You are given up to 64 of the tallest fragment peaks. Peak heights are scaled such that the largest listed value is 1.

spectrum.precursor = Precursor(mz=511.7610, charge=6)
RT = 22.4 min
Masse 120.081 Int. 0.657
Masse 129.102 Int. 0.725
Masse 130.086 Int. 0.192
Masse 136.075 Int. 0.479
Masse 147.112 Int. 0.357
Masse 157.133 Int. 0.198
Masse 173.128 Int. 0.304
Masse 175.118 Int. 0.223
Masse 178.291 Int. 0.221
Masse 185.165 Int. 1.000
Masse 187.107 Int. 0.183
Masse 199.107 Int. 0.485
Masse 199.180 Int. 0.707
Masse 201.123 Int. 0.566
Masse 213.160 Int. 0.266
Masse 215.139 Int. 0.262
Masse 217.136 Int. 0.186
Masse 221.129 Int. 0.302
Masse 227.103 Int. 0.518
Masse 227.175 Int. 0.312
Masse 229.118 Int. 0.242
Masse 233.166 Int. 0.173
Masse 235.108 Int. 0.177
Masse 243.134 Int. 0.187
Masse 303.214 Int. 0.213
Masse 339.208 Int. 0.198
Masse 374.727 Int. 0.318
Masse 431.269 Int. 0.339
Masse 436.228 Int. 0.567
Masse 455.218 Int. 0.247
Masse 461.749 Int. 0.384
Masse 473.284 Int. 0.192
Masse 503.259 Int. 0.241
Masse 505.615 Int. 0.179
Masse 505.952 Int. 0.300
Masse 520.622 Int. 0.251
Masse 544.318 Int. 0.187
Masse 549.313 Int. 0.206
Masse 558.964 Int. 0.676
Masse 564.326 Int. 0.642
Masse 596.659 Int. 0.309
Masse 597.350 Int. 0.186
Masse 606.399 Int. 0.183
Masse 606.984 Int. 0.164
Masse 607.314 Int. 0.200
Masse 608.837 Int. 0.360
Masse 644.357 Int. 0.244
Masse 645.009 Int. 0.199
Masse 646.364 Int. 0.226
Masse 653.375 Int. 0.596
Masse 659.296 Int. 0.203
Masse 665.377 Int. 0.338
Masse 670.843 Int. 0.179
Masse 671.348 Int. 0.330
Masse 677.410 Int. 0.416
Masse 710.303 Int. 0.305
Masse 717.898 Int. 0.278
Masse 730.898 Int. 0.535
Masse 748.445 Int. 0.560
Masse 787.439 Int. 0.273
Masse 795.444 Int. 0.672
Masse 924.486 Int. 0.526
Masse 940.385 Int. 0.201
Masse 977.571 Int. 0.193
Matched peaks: 147.112 = y1, 303.214 = y2, 564.326 = y4, 677.410 = y5, 339.208 = y5^2, 748.445 = y6, 374.727 = y6^2, 431.269 = y7^2, 213.160 = b2, 129.102 = y1-H2O, 130.086 = y1-NH3, 185.165 = a2, 120.081 = imm(F), 136.075 = imm(Y)
Assignment: VIAQYHAVMNDHHTSEEELLAIFNRK
Conf.: 0.90
Formula: C135H209N39O41S | Theoretical neutral mass: 3064.5189 Da | Intensity explained: 29% | Bonds covered: 7 of 25 | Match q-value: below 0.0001 | Protein match: Cell growth-regulating nucleolar protein (Lyar, Q08288) | Protein positions: 345-370 | Species: Mus musculus | Neutral mass: 3064.522 Da | Residues whose order the peaks leave open: V1-I2, A3-L19, F23-N24

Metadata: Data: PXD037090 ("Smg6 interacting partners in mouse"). organism=Mus musculus. The peptides result from digestion with trypsin. Instrument: LTQ Orbitrap Elite; fragmentation: HCD.